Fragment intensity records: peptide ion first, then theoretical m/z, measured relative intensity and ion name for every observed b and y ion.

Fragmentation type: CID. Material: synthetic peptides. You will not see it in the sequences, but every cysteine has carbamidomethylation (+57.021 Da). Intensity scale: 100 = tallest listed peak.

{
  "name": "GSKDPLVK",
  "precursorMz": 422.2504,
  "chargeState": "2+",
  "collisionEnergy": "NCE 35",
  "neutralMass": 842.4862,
  "mass_to_charge": [145.061, 147.113, 194.595, 243.121, 246.181, 273.156, 286.176, 349.198, 350.224, 359.265, 388.183, 393.740, 456.318, 485.235, 571.345, 598.320, 697.388, 699.440, 786.472],
  "rel_int": [2, 14, 1, 2, 13, 7, 4, 8, 20, 16, 88, 46, 100, 11, 22, 12, 30, 6, 1],
  "label": ["b2", "y1", "b4(2+)", "b5(2+)", "y2", "b3", "y5(2+)", "b7(2+)", "y6(2+)", "y3", "b4", "y7(2+)", "y4", "b5", "y5", "b6", "b7", "y6", "y7"]
}

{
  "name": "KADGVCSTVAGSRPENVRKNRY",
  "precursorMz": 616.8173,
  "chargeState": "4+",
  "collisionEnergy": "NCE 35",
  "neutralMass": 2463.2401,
  "mass_to_charge": [182.081, 194.112, 200.139, 236.132, 246.145, 279.168, 315.166, 316.147, 317.182, 338.182, 360.197, 368.714, 372.188, 392.548, 410.187, 418.248, 430.547, 452.225, 459.721, 471.256, 473.592, 475.270, 492.599, 495.240, 505.912, 516.278, 543.927, 567.266, 580.320, 588.318, 611.994, 628.983, 631.287, 645.317, 665.338, 671.681, 693.843, 698.360, 709.696, 709.884, 736.421, 738.395, 755.710, 758.365, 773.914, 815.386, 819.367, 823.448, 835.490, 873.972, 917.488, 918.435, 949.533, 989.472, 1046.494, 1078.575, 1133.526, 1168.580],
  "rel_int": [2, 1, 1, 1, 1, 1, 4, 1, 1, 1, 1, 1, 1, 1, 1, 1, 1, 1, 1, 2, 1, 9, 1, 1, 1, 2, 2, 4, 4, 6, 1, 1, 1, 1, 14, 1, 1, 9, 1, 1, 1, 3, 100, 3, 15, 5, 3, 2, 2, 1, 1, 1, 1, 2, 1, 1, 1, 1],
  "label": ["y1", "y4(3+)", "b2", "b5(2+)", "y5(3+)", "y6(3+)", "b3", "b6(2+)", "y7(3+)", "y2", "y8(3+)", "y5(2+)", "b4", "y9(3+)", "b8(2+)", "y6(2+)", "b13(3+)", "y3", "b9(2+)", "b5", "y11(3+)", "y7(2+)", "y12(3+)", "b10(2+)", "b15(3+)", "y13(3+)", "b16(3+)", "b12(2+)", "y4", "y9(2+)", "y16(3+)", "b18(3+)", "b6", "b13(2+)", "y17(3+)", "b19(3+)", "b14(2+)", "y18(3+)", "b20(3+)", "y11(2+)", "y5", "y12(2+)", "y20(3+)", "b15(2+)", "y13(2+)", "b16(2+)", "b8", "y14(2+)", "y6", "y15(2+)", "y16(2+)", "b9", "y7", "b10", "b11", "y8", "b12", "y21(2+)"]
}

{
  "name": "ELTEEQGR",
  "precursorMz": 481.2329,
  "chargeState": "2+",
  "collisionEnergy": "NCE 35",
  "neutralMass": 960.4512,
  "mass_to_charge": [175.119, 232.140, 243.134, 245.124, 309.646, 344.182, 360.170, 360.199, 416.712, 489.242, 602.267, 618.284, 719.332, 730.325, 787.347, 832.416],
  "rel_int": [16, 39, 13, 34, 6, 5, 100, 100, 12, 62, 4, 30, 43, 2, 10, 6],
  "label": ["y1", "y2", "b2", "y4(2+)", "y5(2+)", "b3", "y6(2+)", "y3", "y7(2+)", "y4", "b5", "y5", "y6", "b6", "b7", "y7"]
}